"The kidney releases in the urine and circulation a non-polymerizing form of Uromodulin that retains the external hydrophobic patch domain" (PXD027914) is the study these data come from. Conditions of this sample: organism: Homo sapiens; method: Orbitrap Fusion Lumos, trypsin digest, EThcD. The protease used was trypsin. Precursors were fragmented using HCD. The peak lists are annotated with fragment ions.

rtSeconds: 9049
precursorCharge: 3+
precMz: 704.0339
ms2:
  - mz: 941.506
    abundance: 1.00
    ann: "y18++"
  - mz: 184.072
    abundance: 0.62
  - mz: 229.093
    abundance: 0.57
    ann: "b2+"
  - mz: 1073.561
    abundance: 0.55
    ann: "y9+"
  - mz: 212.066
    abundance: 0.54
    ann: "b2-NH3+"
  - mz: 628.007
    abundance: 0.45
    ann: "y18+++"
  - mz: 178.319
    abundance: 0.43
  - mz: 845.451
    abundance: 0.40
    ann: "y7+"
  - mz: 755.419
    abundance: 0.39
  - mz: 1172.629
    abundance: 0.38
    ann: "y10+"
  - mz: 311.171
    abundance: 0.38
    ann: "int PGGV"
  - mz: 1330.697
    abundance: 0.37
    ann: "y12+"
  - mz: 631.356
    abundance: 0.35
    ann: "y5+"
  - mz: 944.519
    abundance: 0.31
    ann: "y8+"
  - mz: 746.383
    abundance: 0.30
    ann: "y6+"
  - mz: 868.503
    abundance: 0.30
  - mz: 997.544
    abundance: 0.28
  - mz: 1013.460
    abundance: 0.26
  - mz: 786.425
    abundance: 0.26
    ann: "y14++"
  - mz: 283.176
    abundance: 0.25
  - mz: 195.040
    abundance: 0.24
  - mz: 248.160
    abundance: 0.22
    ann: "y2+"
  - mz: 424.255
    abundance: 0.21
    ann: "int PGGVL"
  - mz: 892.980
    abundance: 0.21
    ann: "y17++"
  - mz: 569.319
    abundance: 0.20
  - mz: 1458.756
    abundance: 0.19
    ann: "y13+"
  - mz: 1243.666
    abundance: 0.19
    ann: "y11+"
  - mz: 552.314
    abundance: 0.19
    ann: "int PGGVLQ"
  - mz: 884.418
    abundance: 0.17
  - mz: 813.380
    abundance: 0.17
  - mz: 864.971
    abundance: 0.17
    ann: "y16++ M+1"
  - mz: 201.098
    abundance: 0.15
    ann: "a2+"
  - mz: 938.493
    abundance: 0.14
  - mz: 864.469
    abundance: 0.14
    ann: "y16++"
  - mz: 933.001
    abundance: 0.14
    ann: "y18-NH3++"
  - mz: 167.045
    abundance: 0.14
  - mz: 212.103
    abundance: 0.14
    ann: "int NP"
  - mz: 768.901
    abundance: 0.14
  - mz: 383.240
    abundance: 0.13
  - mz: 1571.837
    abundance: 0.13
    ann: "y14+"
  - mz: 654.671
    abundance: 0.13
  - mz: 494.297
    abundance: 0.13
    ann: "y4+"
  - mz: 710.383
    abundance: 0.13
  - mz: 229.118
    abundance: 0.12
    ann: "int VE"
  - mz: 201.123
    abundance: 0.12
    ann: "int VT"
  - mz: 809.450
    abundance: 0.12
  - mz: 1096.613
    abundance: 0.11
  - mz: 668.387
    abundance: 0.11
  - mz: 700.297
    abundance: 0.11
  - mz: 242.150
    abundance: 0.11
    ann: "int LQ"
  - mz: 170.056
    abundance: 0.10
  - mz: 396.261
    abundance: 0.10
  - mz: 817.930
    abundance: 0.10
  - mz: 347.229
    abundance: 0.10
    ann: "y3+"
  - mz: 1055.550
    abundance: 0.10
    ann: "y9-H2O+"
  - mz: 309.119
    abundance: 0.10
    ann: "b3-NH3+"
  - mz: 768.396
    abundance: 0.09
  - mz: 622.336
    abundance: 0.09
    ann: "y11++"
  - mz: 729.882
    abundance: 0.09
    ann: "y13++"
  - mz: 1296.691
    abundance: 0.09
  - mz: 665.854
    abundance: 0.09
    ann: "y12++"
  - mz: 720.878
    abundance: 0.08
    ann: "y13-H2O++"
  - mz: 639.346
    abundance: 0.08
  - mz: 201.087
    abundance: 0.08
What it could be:
#1 NNPGGVLQSAVEVVDHFVTK	almost certain
Mods: none
Molecular formula: C93H148N26O30
Explained intensity: 63%
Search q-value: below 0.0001
Residues whose order the peaks leave open: G5-V6, T19-K20
Probable second peptide in the scan: MPDIGEGIAEVELSVWHVK/3 at m/z 703.70, with 383.240 -> y3+, 569.319 -> y4+, 668.387 -> y5+, 700.297 -> b7+, 755.419 -> y6+, 813.380 -> b8+, 868.503 -> y7+, 884.418 -> b9+, 997.544 -> y8+, 1013.460 -> b10+, 1096.613 -> y9+, 1296.691 -> y11+